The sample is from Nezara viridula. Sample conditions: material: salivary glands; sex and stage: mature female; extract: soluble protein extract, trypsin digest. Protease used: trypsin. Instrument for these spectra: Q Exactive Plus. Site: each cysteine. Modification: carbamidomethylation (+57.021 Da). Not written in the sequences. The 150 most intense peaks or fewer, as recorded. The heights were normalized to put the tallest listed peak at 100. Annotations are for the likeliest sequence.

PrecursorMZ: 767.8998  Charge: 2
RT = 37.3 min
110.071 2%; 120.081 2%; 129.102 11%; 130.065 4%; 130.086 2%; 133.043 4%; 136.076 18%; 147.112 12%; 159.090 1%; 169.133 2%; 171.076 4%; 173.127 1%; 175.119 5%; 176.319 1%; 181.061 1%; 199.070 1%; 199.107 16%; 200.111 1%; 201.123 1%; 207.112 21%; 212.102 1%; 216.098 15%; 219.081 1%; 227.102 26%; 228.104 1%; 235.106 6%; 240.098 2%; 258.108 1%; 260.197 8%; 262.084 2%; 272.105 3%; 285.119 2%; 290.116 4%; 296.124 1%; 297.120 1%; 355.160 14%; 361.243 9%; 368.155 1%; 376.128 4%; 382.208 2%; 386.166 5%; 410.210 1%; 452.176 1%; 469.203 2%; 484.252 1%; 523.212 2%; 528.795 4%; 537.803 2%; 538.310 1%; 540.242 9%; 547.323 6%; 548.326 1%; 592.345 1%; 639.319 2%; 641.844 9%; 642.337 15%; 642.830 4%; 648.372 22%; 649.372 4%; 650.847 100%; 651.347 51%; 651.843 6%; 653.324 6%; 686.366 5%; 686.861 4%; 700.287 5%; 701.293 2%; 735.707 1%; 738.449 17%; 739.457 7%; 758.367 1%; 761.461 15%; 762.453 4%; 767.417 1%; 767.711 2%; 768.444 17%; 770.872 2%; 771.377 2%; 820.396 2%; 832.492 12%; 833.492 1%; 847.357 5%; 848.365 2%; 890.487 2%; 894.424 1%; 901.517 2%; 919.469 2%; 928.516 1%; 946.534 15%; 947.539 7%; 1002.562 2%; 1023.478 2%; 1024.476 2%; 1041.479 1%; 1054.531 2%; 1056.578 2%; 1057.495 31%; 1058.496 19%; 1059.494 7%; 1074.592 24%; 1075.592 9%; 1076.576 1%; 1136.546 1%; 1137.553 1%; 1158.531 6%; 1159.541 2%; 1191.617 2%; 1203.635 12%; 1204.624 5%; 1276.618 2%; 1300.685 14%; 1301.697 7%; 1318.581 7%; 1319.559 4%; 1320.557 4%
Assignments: 129.102 = y1-H2O; 130.086 = y1-NH3; 136.076 = immonium Y; 147.112 = y1; 159.090 = immonium W; 199.107 = internal PE-CO; 200.111 = internal PE-CO iso1; 207.112 = a2; 227.102 = internal PE; 228.104 = internal PE iso1; 235.106 = b2; 240.098 = internal EQ-H2O; 258.108 = internal EQ; 260.197 = y2; 355.160 = internal PEQ; 361.243 = y3; 469.203 = internal PEQN; 528.795 = y9-H2O++; 537.803 = y9++; 538.310 = y9++ iso1; 540.242 = internal PEQNA; 547.323 = y4; 548.326 = y4 iso1; 641.844 = y11-H2O++; 642.337 = y11-NH3++; 648.372 = y5; 649.372 = y5 iso1; 650.847 = y11++; 651.347 = y11++ iso1; 653.324 = internal PEQNAI; 686.366 = y12++; 761.461 = y6; 832.492 = y7; 833.492 = y7 iso1; 928.516 = y8-H2O; 946.534 = y8; 947.539 = y8 iso1; 1056.578 = y9-H2O; 1074.592 = y9; 1075.592 = y9 iso1; 1203.635 = y10; 1300.685 = y11; 1301.697 = y11 iso1
Proposed peptide: YAPEQNAITWTIK (almost certain)
Mods: none
Calculated mass: 1533.7827 Da
Precursor mass error: +1.5 ppm
Backbone bonds with an ion: 12 of 12
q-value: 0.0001
Neutral mass: 1533.785 Da